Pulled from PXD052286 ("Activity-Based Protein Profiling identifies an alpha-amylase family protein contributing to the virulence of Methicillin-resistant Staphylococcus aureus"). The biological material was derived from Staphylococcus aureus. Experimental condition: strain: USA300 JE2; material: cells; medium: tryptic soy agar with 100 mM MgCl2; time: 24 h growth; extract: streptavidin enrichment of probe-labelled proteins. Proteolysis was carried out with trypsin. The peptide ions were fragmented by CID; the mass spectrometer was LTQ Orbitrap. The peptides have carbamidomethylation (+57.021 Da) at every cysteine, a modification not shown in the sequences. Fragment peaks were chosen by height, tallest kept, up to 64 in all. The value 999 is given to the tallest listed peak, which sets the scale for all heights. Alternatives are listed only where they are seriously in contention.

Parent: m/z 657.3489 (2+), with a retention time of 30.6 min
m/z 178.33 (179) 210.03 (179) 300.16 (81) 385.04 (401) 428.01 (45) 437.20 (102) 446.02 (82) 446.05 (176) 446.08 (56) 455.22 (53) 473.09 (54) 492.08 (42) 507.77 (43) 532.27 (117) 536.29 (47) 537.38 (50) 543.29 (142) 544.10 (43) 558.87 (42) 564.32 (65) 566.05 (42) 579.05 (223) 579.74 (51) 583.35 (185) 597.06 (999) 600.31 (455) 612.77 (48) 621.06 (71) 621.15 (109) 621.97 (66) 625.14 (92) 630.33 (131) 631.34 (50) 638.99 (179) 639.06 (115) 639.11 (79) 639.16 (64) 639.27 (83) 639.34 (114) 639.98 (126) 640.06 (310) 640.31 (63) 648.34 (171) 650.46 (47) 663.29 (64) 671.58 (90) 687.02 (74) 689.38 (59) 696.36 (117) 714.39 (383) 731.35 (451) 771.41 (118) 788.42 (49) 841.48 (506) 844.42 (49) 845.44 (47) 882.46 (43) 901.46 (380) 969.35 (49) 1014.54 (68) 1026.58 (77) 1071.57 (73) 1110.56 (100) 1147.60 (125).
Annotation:
543.29 y6
600.31 y7 +G
731.35 y8 +M
901.46 y10 +GI
1014.54 y11 +I
507.77 y11++
564.32 y12++ +I
300.16 b3 +GEI
583.35 b6 +IGI
714.39 b7 +M
771.41 b8 +G
1110.56 b12
648.34 prec-H2O++
Suggested sequence: GEIIGIMGPNGAGK
Reliability: near certain
Mods: none
Chemical formula: C56H96N16O18S
Error: +1.8 ppm
Backbone bonds with an ion: 7 of 13
Observed mass: 1312.683 Da
Residues whose order the peaks leave open: G1-E2, G5-I6, P9-A12, G13-K14